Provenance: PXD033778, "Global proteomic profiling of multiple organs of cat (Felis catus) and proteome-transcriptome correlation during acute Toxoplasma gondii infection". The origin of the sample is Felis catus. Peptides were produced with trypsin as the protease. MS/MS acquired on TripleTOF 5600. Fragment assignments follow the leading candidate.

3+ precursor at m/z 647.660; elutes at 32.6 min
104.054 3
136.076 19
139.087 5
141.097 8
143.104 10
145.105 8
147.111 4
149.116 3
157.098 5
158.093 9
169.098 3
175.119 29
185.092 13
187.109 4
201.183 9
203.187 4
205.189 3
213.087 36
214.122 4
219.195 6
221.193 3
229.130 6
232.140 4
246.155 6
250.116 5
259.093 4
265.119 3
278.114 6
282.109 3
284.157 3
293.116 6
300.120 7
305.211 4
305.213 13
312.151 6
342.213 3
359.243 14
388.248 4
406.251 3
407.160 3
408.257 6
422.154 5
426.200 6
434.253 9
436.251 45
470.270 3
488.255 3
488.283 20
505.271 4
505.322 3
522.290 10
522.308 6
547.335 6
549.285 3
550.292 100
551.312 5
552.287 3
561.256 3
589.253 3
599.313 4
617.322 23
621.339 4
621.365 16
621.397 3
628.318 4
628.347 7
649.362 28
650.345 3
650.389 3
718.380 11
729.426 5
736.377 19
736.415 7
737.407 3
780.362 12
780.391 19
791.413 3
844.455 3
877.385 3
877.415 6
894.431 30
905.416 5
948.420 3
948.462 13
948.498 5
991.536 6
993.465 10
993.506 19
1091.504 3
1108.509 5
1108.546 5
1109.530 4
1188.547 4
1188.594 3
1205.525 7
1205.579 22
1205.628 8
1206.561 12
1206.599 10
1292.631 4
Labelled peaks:
ion	m/z
b2	550.292
b1	436.251
internal-PD	213.087
y7	894.431
y1	175.119
b3	649.362
y5	617.322
y10	1205.579
y4	488.283
y8	993.506
y6	780.391
immonium Y	136.076
a3	621.365
y3	359.243
tag ion	305.213
b6	948.462
internal-SP	185.092
b4-18	718.380
y1-17	158.093
internal-SPD	300.120
y7-17	877.415
internal-NY	278.114
internal-PDVN	426.200
y2	246.155
y2-17	229.130
a2	522.308
a1	408.257
y9	1108.509
internal-YEE	422.154
internal-NY-28	250.116
internal-SP-28	157.098
internal-EE	259.093
internal-VS	187.109
y10-17	1188.547
y5-18	599.313
y11	1292.631
y3-17	342.213
internal-VS-18	169.098
y9-17	1091.504
internal-SPD-18	282.109
y4-18	470.270
y8-18^2	488.255
immonium M	104.054
Rank 1: [iTRAQ8plex]-MNVSPDVNYEELAR, 99%
Mods: an iTRAQ 8-plex tag on the N-terminus; Monoisotopic mass: 1939.9616 Da; Bond coverage: 13 of 13; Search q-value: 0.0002; Stretches of unproven order: none